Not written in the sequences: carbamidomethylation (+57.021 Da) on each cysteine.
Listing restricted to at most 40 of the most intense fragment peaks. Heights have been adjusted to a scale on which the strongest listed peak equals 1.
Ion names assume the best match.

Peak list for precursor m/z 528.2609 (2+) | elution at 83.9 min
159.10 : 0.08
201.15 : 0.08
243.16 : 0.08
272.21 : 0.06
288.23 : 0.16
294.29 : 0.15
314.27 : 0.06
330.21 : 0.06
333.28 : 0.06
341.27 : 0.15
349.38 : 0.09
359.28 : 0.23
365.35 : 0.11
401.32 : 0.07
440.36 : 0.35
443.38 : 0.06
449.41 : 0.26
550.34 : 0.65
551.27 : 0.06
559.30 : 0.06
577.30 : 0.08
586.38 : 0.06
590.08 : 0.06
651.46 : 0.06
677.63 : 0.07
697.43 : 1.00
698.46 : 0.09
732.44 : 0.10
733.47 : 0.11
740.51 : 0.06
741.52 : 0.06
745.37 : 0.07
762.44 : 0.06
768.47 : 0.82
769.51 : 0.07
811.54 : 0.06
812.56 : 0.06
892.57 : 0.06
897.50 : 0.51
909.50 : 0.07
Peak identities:
159.10 → b2
288.23 → b3
294.29 → y2
341.27 → b4-H2O
349.38 → y6²⁺
359.28 → b4
365.35 → y3
440.36 → y8-H2O²⁺
449.41 → y8²⁺
550.34 → y5
551.27 → y5 13C
559.30 → b6-H2O
577.30 → b6
697.43 → y6
698.46 → y6 13C
745.37 → b8-NH3
762.44 → b8
768.47 → y7
769.51 → y7 13C
892.57 → b9-NH3
897.50 → y8
909.50 → b9
Assignment: SAEAFANAFK
How sure: 0.99
Modifications: none | Calculated monoisotopic mass: 1054.5084 Da | Precursor error: -1.1 ppm | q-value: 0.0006 | Protein match: Chemotaxis protein (B9G79_06760, A0A1Z3N797) | Organism: Bdellovibrio bacteriovorus | Measured neutral mass: 1054.507 Da

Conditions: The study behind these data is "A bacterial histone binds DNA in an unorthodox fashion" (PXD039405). Sample conditions: organism: Bdellovibrio bacteriovorus; material: cells; extract: sucrose gradient top fraction (soluble cytosolic proteins); method: LTQ Orbitrap Velos, CID, 120 min stepped gradient. Enzymatic digestion was performed using trypsin. Fragmentation by CID. MS2 resolution: low (0.5 m/z tolerance).